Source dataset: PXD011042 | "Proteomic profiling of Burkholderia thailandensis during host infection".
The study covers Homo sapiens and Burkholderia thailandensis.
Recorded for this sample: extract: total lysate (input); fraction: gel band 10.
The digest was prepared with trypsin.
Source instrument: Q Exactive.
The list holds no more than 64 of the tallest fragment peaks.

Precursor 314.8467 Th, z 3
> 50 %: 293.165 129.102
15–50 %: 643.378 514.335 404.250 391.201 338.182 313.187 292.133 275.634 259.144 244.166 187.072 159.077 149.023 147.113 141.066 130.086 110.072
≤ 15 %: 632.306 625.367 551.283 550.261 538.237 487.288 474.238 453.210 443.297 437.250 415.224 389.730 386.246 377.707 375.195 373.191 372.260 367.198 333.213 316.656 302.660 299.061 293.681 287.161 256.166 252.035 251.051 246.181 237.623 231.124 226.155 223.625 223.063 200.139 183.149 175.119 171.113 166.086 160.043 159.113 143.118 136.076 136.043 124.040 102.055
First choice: LGEEAAKPK
Reliability: 99%
Not ruled out: -
Molecular formula: C41H71N11O14; Intensity explained: 38%; Order not fixed by the main ion series: none
Identified fragments: 147.11: y1 | 244.17: y2 | 372.26: y3 | 443.30: y4 | 514.34: y5 | 643.38: y6 | 415.22: y8(2+) | 171.11: b2 | 129.10: y1-H2O | 130.09: y1-NH3 | 226.16: y2-H2O | 625.37: y6-H2O | 313.19: y6-H2O(2+) | 377.71: y7-H2O(2+) | 143.12: a2 | 102.06: imm. E